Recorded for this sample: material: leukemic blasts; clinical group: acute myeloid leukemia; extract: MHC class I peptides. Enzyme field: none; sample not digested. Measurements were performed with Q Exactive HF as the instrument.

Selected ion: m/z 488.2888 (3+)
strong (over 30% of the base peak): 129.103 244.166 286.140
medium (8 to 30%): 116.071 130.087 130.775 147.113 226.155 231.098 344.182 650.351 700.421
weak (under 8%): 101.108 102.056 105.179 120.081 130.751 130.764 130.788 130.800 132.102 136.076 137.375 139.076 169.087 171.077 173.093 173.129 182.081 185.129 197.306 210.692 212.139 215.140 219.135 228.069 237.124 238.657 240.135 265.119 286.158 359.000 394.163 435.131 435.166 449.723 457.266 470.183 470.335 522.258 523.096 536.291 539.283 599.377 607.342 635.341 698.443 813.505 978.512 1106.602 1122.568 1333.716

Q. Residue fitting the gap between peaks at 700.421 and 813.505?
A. The residue matching the gap of 113.084 is leucine or isoleucine (L/I), residue mass 113.084.

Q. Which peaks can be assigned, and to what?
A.
* 147.11 = y1+
* 244.17 = y2+
* 470.34 = y4+
* 599.38 = y5+
* 700.42 = y6+
* 813.51 = y7+
* 522.26 = b4+
* 650.35 = b5+
* 1106.60 = b9+
* 129.10 = y1-H2O+
* 130.09 = y1-NH3+
* 226.16 = y2-H2O+
* 212.14 = b2-H2O+
* 101.11 = a1+
* 344.18 = internal LTE
* 394.16 = internal TYE
* 457.27 = internal LTEI
* 102.06 = imm. E
* 136.08 = imm. Y

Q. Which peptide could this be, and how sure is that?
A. {"KTYEKLTEIIPK": "99%"}

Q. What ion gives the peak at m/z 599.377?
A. Assignment for m/z 599.377: y5+, i.e. the last 5 residues (EIIPK), charge 1+.

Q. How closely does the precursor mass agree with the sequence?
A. That is an error of +0.2 ppm, since the calculated m/z is 488.2887.

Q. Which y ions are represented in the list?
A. y1, y2, y4, y5, y6 and y7.

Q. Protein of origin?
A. Integrin beta-2 (ITGB2, P05107), residues 328 to 339.